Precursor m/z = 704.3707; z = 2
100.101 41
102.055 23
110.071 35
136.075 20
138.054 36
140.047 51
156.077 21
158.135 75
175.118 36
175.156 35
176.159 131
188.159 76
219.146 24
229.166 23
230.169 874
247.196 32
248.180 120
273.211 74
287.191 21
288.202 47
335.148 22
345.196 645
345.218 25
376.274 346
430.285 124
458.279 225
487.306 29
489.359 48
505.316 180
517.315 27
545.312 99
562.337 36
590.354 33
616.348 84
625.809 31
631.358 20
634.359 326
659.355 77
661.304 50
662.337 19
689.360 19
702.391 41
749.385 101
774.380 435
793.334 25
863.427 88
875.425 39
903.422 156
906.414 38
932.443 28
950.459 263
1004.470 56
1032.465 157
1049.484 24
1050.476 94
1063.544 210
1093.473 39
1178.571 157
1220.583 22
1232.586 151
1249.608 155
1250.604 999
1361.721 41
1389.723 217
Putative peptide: (tmt)-DISNDEEK(tmt) [99%]
Mods: a TMT 6/10/11-plex tag on the N-terminus and a TMT 6/10/11-plex tag on K8 | Calculated mass: 1406.7295 Da | Explained intensity: 59% | Bonds covered: 7 of 7 | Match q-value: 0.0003 | Protein: Ion transport domain-containing protein (NEMVEDRAFT_v1g232965, A7SB72) | Taxon: Nematostella vectensis | Precursor neutral mass: 1406.727 Da | Residues the ladder does not order: none
Interpreted peaks: imm(E) = 102.055, intact tag = 230.169, b1 = 345.196, y1 = 376.274, a2 = 430.285, b2 = 458.279, y2-H2O = 487.306, y2 = 505.316, a3 = 517.315, b3 = 545.312, y3-H2O = 616.348, a4 = 631.358, y3 = 634.359, b4 = 659.355, y4 = 749.385, b5 = 774.380, y5 = 863.427, a6 = 875.425, b6 = 903.422, y6-H2O = 932.443, y6 = 950.459, a7 = 1004.470, b7 = 1032.465, y7 = 1063.544

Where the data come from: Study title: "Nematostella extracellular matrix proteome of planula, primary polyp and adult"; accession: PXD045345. Sample source (organism): Nematostella vectensis. Conditions of this sample: material: decellularized mesoglea (extracellular matrix). Enzyme: trypsin. Acquisition was done on Q Exactive.